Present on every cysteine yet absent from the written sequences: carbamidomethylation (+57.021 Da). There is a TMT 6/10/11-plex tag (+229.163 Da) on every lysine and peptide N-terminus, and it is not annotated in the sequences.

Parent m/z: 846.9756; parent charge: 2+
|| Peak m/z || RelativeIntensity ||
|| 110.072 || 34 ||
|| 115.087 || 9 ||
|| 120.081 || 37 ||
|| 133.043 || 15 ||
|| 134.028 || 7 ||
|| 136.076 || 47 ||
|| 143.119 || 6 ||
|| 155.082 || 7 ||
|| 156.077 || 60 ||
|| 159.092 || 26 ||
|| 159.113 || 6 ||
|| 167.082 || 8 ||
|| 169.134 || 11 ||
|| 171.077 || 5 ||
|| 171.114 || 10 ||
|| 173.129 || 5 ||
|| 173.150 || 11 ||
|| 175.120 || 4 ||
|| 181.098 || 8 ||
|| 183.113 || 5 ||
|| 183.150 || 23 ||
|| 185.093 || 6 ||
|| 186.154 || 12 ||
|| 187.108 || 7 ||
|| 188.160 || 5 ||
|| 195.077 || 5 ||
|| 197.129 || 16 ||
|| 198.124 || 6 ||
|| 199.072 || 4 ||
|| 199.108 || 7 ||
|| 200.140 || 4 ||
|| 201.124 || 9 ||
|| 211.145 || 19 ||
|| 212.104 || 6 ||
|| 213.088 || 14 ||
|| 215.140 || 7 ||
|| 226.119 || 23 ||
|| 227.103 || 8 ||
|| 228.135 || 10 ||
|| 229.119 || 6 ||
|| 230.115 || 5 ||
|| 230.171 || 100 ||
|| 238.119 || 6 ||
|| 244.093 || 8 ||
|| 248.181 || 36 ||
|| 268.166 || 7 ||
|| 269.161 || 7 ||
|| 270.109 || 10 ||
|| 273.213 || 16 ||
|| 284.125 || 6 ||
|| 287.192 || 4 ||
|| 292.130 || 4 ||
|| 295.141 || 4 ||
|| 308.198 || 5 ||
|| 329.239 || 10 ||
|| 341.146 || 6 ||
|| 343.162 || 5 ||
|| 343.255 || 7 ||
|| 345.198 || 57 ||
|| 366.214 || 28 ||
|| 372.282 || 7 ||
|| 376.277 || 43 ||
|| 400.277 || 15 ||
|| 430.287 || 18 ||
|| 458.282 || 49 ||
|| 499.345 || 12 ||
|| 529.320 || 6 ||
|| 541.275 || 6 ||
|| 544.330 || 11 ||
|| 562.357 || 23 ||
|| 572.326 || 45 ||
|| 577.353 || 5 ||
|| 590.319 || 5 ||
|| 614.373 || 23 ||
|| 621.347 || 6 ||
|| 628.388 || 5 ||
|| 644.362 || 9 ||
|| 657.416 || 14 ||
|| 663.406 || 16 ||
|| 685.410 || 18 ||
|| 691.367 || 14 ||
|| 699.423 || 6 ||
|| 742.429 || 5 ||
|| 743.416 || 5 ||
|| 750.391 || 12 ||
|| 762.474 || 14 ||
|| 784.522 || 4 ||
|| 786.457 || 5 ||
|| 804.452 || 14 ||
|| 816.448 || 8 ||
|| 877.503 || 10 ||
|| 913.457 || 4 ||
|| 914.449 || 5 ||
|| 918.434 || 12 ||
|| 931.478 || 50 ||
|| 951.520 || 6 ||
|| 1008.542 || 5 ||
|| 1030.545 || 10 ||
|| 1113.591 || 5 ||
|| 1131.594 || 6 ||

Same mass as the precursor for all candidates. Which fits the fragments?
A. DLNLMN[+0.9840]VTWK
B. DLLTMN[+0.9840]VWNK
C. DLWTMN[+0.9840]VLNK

The answer is A. Per candidate, the matched b and y ions number 14 for A, 3 for B and 4 for C.

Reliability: secure
Assigned peaks:
230.171  tag ion
345.198  b1
931.478  b6
458.282  b2
572.326  b3
376.277  y1
159.092  imm. W
562.357  y2
685.410  b4
430.287  a2
663.406  y3
657.416  a4
762.474  y4
544.330  a3
1030.545  b7
877.503  y5
816.448  b5
1131.594  b8
914.449  b6-NH3
1113.591  b8-H2O
1008.542  y6